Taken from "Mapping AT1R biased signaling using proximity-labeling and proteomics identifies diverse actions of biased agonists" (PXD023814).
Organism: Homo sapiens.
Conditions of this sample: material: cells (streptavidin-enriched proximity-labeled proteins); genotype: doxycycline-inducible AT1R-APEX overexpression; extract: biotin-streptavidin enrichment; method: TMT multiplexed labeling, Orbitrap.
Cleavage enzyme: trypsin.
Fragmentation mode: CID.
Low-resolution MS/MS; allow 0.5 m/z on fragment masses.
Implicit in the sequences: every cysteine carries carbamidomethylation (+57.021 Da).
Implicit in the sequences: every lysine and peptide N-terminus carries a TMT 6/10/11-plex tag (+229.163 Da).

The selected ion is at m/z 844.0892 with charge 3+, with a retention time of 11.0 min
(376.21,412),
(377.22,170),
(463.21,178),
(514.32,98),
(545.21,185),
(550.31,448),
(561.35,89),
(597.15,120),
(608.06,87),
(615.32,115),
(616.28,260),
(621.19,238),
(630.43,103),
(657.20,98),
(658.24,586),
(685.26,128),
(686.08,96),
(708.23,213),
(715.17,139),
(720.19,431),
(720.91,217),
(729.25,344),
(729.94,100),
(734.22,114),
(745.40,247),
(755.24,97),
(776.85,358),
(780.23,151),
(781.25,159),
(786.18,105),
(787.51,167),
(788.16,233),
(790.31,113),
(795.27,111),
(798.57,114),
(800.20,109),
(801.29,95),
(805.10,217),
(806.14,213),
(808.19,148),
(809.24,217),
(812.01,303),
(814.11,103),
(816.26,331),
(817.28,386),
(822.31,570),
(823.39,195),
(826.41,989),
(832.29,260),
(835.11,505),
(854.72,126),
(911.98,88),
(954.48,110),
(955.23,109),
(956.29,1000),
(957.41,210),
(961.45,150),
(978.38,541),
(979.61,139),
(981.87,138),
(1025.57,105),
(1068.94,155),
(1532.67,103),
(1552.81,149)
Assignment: M[Oxidation]EDTSFPSGGNAIGVNSASSK - very strong
Modifications: oxidation on M1
Elemental formula: C100[13C]8H174N26[15N]2O39S
Theoretical neutral mass: 2529.2423 Da
Share of listed intensity explained: 45%
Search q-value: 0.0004
Organism: Homo sapiens
Measured neutral mass: 2529.246 Da
Order taken from the database: M1-S5, P7-A12, G14-V15, S17-A18
Matched peaks: y1 (376.21); y2 (463.21); y3 (550.31); b3 or y4 (621.19); y12-18(2+) (658.24); y5 (708.23); b12(2+) (720.19); b13(2+) (776.85); a5 (781.25); y15(2+) (788.16); b5 (809.24); y6 (822.31); y6 iso1 (823.39); b15(2+) (854.72); b16(2+) (911.98); b17(2+) or y18(2+) (955.23); b6 (956.29); b6 iso1 (957.41); y8 (978.38); b18-18(2+) (981.87); b19-18(2+) (1025.57)